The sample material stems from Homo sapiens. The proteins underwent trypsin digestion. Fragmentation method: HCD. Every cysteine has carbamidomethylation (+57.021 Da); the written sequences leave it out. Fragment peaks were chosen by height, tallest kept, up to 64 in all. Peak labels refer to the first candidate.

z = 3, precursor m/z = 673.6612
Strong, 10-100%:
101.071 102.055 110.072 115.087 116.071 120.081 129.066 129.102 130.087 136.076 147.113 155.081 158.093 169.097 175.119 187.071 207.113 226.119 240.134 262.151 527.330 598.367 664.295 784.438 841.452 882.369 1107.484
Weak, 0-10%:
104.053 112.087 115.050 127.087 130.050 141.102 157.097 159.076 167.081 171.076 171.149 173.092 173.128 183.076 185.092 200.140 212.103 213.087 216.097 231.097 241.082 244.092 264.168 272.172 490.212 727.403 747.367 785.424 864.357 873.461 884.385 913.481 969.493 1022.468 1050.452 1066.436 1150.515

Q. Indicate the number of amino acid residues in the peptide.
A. Its length is 23 residues.

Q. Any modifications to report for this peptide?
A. Yes. Modification(s): cyclisation to pyroglutamate on the N-terminus.

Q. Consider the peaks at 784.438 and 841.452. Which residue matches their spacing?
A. Here the gap is 57.014, a match for glycine (G) with its residue mass of 57.021.

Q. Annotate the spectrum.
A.
ion	m/z
y1 +R	175.119
y5	527.330
y5++	264.168
y6 +A	598.367
y7 +E	727.403
y8 +G	784.438
y9 +G	841.452
b2 +[-17.0265]-QA	183.076
b10	882.369
b11++ +P	490.212
b12 +A	1050.452
b13 +G	1107.484
y1-NH3	158.093
b10-H2O	864.357
a2	155.081
a12	1022.468
int(GGP)	212.103
int(GPA)	226.119
int(APA)	240.134
int(EGG)	244.092
imm Q	101.071
imm E	102.055
imm R-NH3	112.087

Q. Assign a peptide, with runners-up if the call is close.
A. [-17.0265]-QAEGGERGGGPAGAGGEAPAALR
Match confidence: high

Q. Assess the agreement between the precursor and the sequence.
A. The calculated m/z equals 673.6595; accordingly, the error equals +2.6 ppm.

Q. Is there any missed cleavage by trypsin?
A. Count: 1. Location: after R7.

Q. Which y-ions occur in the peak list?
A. y1, y5, y6, y7, y8 and y9.